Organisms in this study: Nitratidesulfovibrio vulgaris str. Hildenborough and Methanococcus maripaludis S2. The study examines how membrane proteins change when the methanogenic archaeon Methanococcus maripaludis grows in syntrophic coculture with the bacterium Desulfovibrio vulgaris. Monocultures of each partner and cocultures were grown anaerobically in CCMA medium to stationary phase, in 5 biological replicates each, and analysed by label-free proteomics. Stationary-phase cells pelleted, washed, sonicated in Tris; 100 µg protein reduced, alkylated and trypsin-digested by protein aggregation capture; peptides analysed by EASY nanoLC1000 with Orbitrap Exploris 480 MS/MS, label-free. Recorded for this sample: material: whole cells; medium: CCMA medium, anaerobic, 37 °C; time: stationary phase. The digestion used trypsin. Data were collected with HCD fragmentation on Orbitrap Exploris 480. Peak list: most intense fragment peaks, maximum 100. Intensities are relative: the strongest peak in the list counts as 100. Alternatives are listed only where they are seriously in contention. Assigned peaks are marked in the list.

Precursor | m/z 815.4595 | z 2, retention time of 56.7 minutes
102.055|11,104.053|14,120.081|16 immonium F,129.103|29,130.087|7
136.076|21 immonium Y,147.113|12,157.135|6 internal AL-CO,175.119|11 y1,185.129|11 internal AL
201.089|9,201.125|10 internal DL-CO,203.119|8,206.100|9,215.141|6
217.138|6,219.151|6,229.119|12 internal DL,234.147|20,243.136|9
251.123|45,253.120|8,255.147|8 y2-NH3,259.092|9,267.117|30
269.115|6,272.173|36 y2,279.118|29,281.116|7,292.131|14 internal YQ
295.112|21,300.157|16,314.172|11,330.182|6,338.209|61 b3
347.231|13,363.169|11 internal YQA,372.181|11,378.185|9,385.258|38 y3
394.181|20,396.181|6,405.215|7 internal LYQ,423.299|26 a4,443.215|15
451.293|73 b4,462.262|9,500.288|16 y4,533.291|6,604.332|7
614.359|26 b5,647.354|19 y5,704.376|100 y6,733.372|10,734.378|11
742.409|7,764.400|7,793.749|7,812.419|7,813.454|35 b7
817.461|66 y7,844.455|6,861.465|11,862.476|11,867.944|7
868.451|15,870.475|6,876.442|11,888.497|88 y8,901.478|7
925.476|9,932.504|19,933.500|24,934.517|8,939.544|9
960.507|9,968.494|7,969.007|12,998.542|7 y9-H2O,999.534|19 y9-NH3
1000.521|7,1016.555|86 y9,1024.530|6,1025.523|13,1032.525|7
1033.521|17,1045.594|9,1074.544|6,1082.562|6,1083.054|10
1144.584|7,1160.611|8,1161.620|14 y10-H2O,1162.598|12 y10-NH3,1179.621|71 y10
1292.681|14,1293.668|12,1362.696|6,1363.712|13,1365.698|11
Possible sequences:
* (-17.03)-QILLYQALGFDLPR | secure, 99%
Modified residues: cyclisation to pyroglutamate on the N-terminus
Chemical formula: C78H120N18O20
Calculated monoisotopic mass: 1628.8926 Da
Precursor mass error: +7.2 ppm
Backbone bonds with an ion: 11 of 13
Protein match: Glutamate--tRNA ligase (gltX, Q728Q1)
Organism: Nitratidesulfovibrio vulgaris
Neutral mass: 1628.904 Da
Probable second peptide in the scan: M(+15.99)FVEALEEIAMDIAKEAADLSK (3+), giving y1 (147.113) | y2 (234.147) | b2 (295.112) | y3 (347.231) | b3 (394.181) | y5 (533.291) | y6 (604.332) | y7 (733.372) | y9 (932.504) | y10 (1045.594) | y13 (1362.696)